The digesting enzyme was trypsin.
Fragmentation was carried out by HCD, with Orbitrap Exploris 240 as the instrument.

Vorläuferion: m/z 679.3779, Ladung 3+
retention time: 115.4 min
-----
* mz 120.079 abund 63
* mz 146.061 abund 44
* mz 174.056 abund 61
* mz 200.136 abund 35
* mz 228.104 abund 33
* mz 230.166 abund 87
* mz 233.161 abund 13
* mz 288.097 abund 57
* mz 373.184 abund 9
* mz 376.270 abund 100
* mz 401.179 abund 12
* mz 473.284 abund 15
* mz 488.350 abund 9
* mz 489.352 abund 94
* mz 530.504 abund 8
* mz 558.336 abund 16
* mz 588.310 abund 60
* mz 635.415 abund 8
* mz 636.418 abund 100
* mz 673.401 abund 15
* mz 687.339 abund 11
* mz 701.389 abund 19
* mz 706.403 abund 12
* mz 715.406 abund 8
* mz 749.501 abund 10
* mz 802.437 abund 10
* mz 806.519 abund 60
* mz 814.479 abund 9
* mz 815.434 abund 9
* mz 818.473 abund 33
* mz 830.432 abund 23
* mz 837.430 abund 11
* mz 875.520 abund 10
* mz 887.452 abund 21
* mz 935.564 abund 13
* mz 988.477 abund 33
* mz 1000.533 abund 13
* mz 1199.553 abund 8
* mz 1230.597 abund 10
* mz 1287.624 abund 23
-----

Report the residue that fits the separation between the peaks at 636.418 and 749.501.
The gap equals 113.083 and corresponds to leucine or isoleucine (L/I), which has a residue mass of 113.084.

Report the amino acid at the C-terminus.
Lysine (K).

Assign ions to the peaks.
y1 (376.270); y2 (489.352); y3 (636.418); y4 (749.501); y5 (806.519); y6 (935.564); y10++ (818.473); b1 (174.056); b2 (288.097); b3 (401.179); b6 (988.477); b8 (1230.597); b9 (1287.624); a1 (146.061); a3 (373.184); int(DK[+229.1629]) (473.284); int(DDK[+229.1629]) (588.310); int(IDDK[+229.1629]) (701.389); int(DK[+229.1629]LE) (715.406); imm(F) (120.079); tag ion (230.166)

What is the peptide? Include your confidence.
[+42.0106]-MNIDDK[+229.1629]LEGLFLK[+229.1629]
Chance of being right: 0.99

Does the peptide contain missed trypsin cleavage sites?
It contains 1, located after K6.